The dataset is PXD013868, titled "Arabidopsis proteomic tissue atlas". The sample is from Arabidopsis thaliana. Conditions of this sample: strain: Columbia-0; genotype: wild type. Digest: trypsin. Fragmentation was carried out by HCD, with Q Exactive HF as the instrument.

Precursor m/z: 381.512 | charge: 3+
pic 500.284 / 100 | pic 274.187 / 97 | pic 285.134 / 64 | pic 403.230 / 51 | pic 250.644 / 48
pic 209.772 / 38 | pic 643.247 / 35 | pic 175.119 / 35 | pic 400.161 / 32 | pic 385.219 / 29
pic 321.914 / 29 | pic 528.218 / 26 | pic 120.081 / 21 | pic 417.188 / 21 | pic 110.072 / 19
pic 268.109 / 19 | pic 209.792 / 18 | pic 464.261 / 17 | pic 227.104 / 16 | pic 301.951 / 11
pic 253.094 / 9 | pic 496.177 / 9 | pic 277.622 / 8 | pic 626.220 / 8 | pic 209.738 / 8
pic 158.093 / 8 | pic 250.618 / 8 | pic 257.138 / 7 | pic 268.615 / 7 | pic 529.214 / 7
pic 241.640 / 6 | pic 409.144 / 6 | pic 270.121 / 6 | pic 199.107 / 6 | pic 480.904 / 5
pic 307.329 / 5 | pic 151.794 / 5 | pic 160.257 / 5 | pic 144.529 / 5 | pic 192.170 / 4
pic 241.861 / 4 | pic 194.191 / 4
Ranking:
1) FHDQDPEVR | 0.99
Matched intensity: 73%
Cleavages seen: 7 of 8
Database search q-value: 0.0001
Annotation:
pic 500.284 / 100 = y4 | pic 274.187 / 97 = y2 | pic 285.134 / 64 = b2 | pic 403.230 / 51 = y3 | pic 250.644 / 48 = y4(2+)
pic 209.772 / 38 = ? | pic 643.247 / 35 = b5 | pic 175.119 / 35 = y1 | pic 400.161 / 32 = b3 | pic 385.219 / 29 = y3-H2O
pic 321.914 / 29 = ? | pic 528.218 / 26 = b4 | pic 120.081 / 21 = imm. F | pic 417.188 / 21 = ? | pic 110.072 / 19 = imm. H
pic 268.109 / 19 = ? | pic 209.792 / 18 = ? | pic 464.261 / 17 = ? | pic 227.104 / 16 = PE internal | pic 301.951 / 11 = ?
pic 253.094 / 9 = HD internal | pic 496.177 / 9 = HDQD internal | pic 277.622 / 8 = ? | pic 626.220 / 8 = b5-NH3 | pic 209.738 / 8 = ?
pic 158.093 / 8 = y1-NH3 | pic 250.618 / 8 = ? | pic 257.138 / 7 = a2 | pic 268.615 / 7 = ? | pic 529.214 / 7 = ?
pic 241.640 / 6 = y4-H2O(2+) | pic 409.144 / 6 = ? | pic 270.121 / 6 = ? | pic 199.107 / 6 = PE-CO internal | pic 480.904 / 5 = ?
pic 307.329 / 5 = ? | pic 151.794 / 5 = ? | pic 160.257 / 5 = ? | pic 144.529 / 5 = ? | pic 192.170 / 4 = ?
pic 241.861 / 4 = ? | pic 194.191 / 4 = ?